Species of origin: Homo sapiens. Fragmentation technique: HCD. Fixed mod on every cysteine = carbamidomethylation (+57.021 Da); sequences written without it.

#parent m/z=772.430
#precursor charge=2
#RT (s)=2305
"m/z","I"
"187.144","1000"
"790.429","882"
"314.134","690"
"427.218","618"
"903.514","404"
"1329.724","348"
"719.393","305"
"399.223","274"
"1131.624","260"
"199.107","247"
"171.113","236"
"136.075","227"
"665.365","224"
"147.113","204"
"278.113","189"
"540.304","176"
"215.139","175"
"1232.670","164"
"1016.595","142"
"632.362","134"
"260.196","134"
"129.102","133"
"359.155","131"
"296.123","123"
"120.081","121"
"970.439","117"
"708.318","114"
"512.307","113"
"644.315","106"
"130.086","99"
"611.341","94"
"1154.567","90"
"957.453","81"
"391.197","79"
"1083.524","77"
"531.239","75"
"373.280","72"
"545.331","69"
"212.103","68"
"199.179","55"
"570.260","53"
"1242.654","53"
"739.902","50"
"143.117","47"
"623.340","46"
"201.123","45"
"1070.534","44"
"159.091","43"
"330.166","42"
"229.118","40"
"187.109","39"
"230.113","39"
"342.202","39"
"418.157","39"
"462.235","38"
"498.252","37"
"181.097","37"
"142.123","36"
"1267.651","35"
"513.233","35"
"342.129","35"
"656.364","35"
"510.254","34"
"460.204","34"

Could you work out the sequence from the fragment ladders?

The precursor at m/z 772.430 with charge 2+ has a neutral mass of 1542.845 Da.

From a start of water plus a proton (19.018), the y ions read from the C-terminal end:
y1 147.113: +128.095 = K
y2 260.196: +113.083 = L/I
y3 373.280: +113.084 = L/I
y5 545.331: +172.051 = a gap (could be D + G, in either order)
y6 632.362: +87.031 = S
y7 719.393: +87.031 = S
y8 790.429: +71.036 = A
y9 903.514: +113.085 = L/I
y10 1016.595: +113.081 = L/I
y11 1131.624: +115.029 = D
y12 1232.670: +101.046 = T
y13 1329.724: +97.054 = P
Subtracting the last y ion from MH+: 214.13 = a gap (could be L/I + T, in either order)

These steps get as far as <214.13>PTDLLASS<172.051>LLK, leaving the gaps open. Mass does not tell L from I, so L stands for either.

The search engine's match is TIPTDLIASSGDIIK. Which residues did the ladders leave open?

214.13: TI, 214.132 by calculation
172.051: GD, 172.048 by calculation
Calculated mass 1542.850 Da; observed 1542.845 Da.

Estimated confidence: 0.99
Peak assignments:
y(1) +K 147.113
y(2) +I 260.196
y(3) +I 373.280
y(5) +GD 545.331
y(6) +S 632.362
y(7) +S 719.393
y(8) +A 790.429
y(9) +I 903.514
y(10) +L 1016.595
y(11) +D 1131.624
y(12) +T 1232.670
y(13) +P 1329.724
y(13)(2+) 665.365
b(2) +TI 215.139
y(1)-H2O 129.102
y(1)-NH3 130.086
y(13)-H2O(2+) 656.364
b(5)-H2O 510.254
b(6)-H2O 623.340
a(2) 187.144
int. PT-CO 171.113
int. PT-H2O 181.097
int. PT 199.107
int. DL-CO 201.123
int. DL 229.118
int. PTD-H2O 296.123
int. PTD 314.134
int. TDL 330.166
int. DLI 342.202
int. GDII 399.223
int. IPTD 427.218
int. PTDLI 540.304
int. PTDLIA 611.341